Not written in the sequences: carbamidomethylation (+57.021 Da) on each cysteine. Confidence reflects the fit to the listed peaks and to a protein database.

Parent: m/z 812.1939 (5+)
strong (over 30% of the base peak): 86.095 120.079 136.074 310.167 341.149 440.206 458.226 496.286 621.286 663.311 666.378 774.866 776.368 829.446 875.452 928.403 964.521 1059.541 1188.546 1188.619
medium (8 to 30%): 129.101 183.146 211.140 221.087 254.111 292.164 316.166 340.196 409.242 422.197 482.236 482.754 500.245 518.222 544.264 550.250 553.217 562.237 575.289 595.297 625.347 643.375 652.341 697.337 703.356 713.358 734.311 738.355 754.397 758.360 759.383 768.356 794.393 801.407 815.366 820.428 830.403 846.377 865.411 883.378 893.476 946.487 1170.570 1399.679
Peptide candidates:
1) YSDLTTLVAFPSSSVYPTKDEENNPLETEYGLSVYK (prob. 0.60)
Measured neutral mass: 4055.933 Da
Peak assignments:
imm L/I: 86.095
imm F: 120.079
y1-H2O: 129.101
imm Y: 136.074
internal AFP: 316.166
y3: 409.242
internal PSSSV: 458.226
y4: 496.286
internal PSSSVY: 621.286
b6-H2O: 663.311
y6: 666.378
b7-H2O: 776.368
b7: 794.393
y7: 829.446
y21 3+: 830.403
b8-H2O: 875.452
b8: 893.476
b9-H2O: 946.487
y9: 1059.541
y10-H2O: 1170.570

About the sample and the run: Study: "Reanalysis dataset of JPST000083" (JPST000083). The sample was prepared from Homo sapiens. Recorded for this sample: strain: 414C2 induced pluripotent stem cell line; material: cells. Enzyme used for proteolysis: trypsin. Data acquired on TripleTOF 5600.